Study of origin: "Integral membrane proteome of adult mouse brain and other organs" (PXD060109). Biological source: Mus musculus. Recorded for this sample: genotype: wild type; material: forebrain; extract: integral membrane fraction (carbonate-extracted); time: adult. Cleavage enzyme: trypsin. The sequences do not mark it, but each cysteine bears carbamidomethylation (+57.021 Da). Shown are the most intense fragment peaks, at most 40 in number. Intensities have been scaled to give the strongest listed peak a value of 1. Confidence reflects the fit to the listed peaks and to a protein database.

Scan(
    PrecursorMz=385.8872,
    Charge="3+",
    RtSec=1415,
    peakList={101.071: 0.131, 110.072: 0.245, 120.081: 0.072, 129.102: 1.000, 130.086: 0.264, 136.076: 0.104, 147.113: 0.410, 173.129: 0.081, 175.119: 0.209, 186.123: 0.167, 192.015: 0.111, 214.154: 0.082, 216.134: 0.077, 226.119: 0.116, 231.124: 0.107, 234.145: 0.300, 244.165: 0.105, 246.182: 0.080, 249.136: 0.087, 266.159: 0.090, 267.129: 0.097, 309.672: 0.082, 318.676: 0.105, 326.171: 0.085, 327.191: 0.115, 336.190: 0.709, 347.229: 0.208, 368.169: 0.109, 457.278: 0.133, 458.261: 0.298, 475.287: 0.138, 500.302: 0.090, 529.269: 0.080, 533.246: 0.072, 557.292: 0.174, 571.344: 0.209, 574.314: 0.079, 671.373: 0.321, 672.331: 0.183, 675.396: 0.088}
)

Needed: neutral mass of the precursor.
1154.640 Da, obtained as 3 × (m/z − 1.00728).

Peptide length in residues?
It contains 10 residues.

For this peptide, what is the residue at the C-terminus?
Lysine, K.

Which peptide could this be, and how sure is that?
KHSQSLQLSK [99%]

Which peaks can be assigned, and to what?
101.071 [immonium Q], 110.072 [immonium H], 129.102 [y1-H2O], 130.086 [y1-NH3], 147.113 [y1], 216.134 [y2-H2O], 234.145 [y2], 249.136 [b2-NH3], 266.159 [b2], 347.229 [y3], 457.278 [y4-H2O], 458.261 [y4-NH3], 475.287 [y4], 571.344 [y5-NH3]

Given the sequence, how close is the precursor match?
Against the calculated m/z of 385.8875, the error is -0.9 ppm.

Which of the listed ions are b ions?
b2.

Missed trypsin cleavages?
1 missed: after K1.

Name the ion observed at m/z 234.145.
You are looking at y2 at m/z 234.145, which corresponds to the last 2 residues (SK), charge 1+.